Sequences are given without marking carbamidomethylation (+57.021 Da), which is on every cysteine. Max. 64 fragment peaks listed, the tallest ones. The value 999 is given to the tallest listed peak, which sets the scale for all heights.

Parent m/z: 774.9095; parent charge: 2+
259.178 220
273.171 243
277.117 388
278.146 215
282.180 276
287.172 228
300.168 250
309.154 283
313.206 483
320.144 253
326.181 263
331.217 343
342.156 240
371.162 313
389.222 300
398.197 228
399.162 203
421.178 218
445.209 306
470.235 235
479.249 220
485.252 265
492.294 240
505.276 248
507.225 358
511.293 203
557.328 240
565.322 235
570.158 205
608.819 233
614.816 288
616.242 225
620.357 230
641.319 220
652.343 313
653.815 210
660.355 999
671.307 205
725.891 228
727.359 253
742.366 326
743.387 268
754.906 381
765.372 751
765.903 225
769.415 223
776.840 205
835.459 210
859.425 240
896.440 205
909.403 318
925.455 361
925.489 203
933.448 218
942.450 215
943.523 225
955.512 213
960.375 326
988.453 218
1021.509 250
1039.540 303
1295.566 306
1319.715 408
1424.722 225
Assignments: y2 +RR at 331.217, y8 at 925.455, y12 at 1319.715, y12++ at 660.355, b4 at 398.197, b5 +L at 511.293, y4-H2O at 485.252, y9-NH3 at 1021.509, b3-H2O at 309.154, precursor-H2O++ at 765.903
Best hit: TQPALLSTFSGDRR
Certainty: 0.90
Mods: none
Chemical formula: C66H109N21O22
Monoisotopic mass: 1547.8056 Da
Intensity explained: 20%
Bonds covered: 5 of 13
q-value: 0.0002
Protein's organism: Mus musculus

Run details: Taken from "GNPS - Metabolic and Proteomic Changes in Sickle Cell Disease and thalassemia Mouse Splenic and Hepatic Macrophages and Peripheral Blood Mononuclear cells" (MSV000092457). The biological source of the sample is Mus musculus. Sample details: material: spleen macrophages; health: beta-thalassemia; genotype: Hbbth3/+ (heterozygous beta1/beta2 globin deletion). Enzyme: trypsin. Instrument used: timsTOF Pro 2.